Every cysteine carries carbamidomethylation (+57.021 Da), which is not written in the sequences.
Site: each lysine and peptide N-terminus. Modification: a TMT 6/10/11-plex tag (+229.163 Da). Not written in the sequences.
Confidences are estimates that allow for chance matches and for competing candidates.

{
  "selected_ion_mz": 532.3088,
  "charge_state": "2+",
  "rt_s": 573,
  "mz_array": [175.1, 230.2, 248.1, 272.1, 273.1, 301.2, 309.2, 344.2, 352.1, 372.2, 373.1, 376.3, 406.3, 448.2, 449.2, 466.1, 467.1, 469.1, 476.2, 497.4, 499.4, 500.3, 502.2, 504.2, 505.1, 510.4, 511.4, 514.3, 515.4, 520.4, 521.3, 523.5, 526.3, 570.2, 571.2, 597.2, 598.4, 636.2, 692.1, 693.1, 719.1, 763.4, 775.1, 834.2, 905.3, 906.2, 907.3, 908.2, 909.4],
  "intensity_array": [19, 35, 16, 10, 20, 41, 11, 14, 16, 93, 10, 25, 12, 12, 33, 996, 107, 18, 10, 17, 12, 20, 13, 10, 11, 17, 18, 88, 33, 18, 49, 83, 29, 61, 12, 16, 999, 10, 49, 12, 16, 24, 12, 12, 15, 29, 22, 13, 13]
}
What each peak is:
| m/z | ion |
|---|---|
| 466.1 | y4 |
| 763.4 | y7 |
| 301.2 | b1 |
| 372.2 | b2 |
| 598.4 | b4 |
| 449.2 | y4-NH3 |
| 523.5 | parent-H2O++ |
| 373.1 | b2 isotope |
| 467.1 | y4 isotope |
Potential peptides:
* AAPEPPPR | 0.99
PTMs: only the fixed ones
Elemental formula: C45[13C]4H79N12[15N]O13
Theoretical neutral mass: 1062.6025 Da
Error: +0.5 ppm
Cleavages seen: 3 of 7
Observed mass: 1062.603 Da
Peptide ends: one end was not made by the enzyme
Stretches of unproven order: P3-E4, P5-R8

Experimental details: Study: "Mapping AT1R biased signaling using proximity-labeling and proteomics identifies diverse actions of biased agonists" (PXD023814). Organism of origin: Homo sapiens. Experimental condition: material: cells (streptavidin-enriched proximity-labeled proteins); genotype: doxycycline-inducible AT1R-APEX overexpression; extract: biotin-streptavidin enrichment; method: TMT multiplexed labeling, Orbitrap. The protease here was trypsin. Peptide fragmentation: CID. Fragment tolerance: 0.5 m/z.